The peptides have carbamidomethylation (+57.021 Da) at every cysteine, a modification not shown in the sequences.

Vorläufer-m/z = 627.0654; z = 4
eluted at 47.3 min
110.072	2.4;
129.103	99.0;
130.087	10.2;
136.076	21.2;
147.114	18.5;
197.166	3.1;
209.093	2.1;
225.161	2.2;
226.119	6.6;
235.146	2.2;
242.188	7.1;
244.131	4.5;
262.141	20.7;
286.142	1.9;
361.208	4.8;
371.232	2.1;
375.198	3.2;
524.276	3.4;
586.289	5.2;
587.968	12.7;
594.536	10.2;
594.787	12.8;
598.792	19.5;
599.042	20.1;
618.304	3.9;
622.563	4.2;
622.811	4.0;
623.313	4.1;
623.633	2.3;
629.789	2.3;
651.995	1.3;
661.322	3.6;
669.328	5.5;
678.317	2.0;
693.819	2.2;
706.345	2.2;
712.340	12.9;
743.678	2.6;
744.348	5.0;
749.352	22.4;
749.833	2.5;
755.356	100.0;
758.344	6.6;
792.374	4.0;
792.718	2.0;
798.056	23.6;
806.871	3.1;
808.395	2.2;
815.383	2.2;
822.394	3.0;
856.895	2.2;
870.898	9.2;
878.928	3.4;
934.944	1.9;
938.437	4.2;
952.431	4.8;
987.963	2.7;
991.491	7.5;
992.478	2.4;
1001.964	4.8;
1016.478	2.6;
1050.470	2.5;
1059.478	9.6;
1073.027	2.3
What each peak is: y20³⁺ 755.356 | y1-H2O 129.103 | y21³⁺ 798.056 | Y immonium 136.076 | y2 262.141 | y21⁴⁺ 13C 599.042 | y21⁴⁺ 598.792 | y1 147.114 | y19³⁺ 712.340 | y16³⁺ 587.968 | y1-NH3 130.087 | y19-NH3²⁺ 1059.478 | b18²⁺ 991.491 | b2 242.188 | PQ internal 226.119 | y18³⁺ 669.328 | b16³⁺ 586.289 | b6 744.348 | y3 361.208 | y2-H2O 244.131 | parent-H2O⁴⁺ 622.563 | parent-NH3⁴⁺ 622.811 | b18³⁺ 661.322 | y4 524.276 | b16²⁺ 878.928 | y6²⁺ 375.198 | b19²⁺ 1073.027 | b2-NH3 225.161 | b3 371.232
Interpretation: LKEEEN[+0.9840]TVGRRGEGAEPQYVDK
Confidence: 0.90
Elemental formula: C105H169N31O40
Theoretical neutral mass: 2504.2143 Da
Bond coverage: 10 of 21
Observed mass: 2504.232 Da
Stretches of unproven order: E5-N6, T7-E16, P17-Q18

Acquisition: The sample was sourced from Homo sapiens. Experimental condition: method: Q Exactive, LC-MS/MS. Proteolytic enzyme: trypsin. Ions fragmented via HCD.